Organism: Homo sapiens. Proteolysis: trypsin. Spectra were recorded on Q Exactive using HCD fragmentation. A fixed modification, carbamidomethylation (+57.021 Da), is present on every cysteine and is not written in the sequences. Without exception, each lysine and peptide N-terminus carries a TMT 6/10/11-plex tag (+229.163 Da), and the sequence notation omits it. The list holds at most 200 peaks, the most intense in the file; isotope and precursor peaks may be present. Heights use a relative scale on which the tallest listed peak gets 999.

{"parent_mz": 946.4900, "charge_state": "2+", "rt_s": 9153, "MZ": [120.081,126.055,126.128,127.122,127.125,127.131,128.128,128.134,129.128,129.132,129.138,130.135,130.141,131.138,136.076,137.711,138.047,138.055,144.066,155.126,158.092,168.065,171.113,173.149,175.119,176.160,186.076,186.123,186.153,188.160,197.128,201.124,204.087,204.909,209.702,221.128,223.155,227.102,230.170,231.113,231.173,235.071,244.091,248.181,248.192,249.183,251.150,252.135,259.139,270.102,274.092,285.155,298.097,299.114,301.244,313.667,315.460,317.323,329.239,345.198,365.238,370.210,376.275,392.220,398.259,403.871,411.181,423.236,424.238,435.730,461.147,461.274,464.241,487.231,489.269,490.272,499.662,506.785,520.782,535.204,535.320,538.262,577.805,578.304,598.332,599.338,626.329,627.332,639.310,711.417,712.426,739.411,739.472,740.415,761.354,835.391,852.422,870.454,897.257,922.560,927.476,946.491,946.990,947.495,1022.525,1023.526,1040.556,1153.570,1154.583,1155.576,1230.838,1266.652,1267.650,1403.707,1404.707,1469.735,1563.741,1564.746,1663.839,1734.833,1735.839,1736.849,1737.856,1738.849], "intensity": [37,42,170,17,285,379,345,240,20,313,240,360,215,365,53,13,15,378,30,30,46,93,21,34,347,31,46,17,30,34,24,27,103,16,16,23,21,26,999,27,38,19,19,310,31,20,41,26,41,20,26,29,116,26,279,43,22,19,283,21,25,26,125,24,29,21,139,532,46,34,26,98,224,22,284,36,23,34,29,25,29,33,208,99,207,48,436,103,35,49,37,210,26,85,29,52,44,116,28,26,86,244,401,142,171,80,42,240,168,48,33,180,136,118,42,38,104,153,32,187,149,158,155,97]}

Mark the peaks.
175.119 y(1) +R; 423.236 y(3) +FT; 538.262 y(4) +D; 639.310 y(5) +T; 852.422 y(7) +NV; 1022.525 y(9) +GI; 1153.570 y(10) +M; 1266.652 y(11) +L; 1403.707 y(12) +H; 1563.741 y(13) +C; 329.239 b(1) +V; 489.269 b(2) +C; 626.329 b(3) +H; 739.411 b(4) +L; 870.454 b(5) +M; 927.476 b(6) +G; 1040.556 b(7) +I; 520.782 b(7)++; 577.805 b(8)++ +N; 1469.735 b(11) +VTD; 158.092 y(1)-NH3; 259.139 y(2)-NH3; 835.391 y(7)-NH3; 301.244 a(1); 461.274 a(2); 598.332 a(3); 711.417 a(4); 946.491 parent++; 171.113 internal GI; 201.124 internal VT; 223.155 internal HL-CO; 251.150 internal HL; 270.102 internal CH-CO; 285.155 internal GIN; 298.097 internal CH; 411.181 internal CHL; 120.081 imm(F); 230.170 tag ion; 126.128 reporter ion; 127.122 reporter ion; 127.125 reporter ion; 127.131 reporter ion; 128.128 reporter ion; 128.134 reporter ion; 129.128 reporter ion; 129.132 reporter ion; 129.138 reporter ion; 130.135 reporter ion; 130.141 reporter ion; 131.138 reporter ion; 231.173 tag ion isotope; 424.238 y(3) isotope; 490.272 b(2) isotope; 578.304 b(8)++ isotope; 599.338 a(3) isotope; 627.332 b(3) isotope; 712.426 a(4) isotope; 740.415 b(4) isotope; 946.990 parent++ isotope; 947.495 parent++ 2nd isotope; 1023.526 y(9) isotope; 1154.583 y(10) isotope; 1267.650 y(11) isotope; 1404.707 y(12) isotope; 1564.746 y(13) isotope

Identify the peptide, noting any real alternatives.
VCHLMGINVTDFTR
Confidence in the match: 0.99
Next best: none found

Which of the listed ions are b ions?
b1, b2, b3, b4, b5, b6, b7, b8 and b11.

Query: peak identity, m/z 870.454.
The ion observed at m/z 870.454 is b(5). It represents the first 5 residues (VCHLM), charge 1+.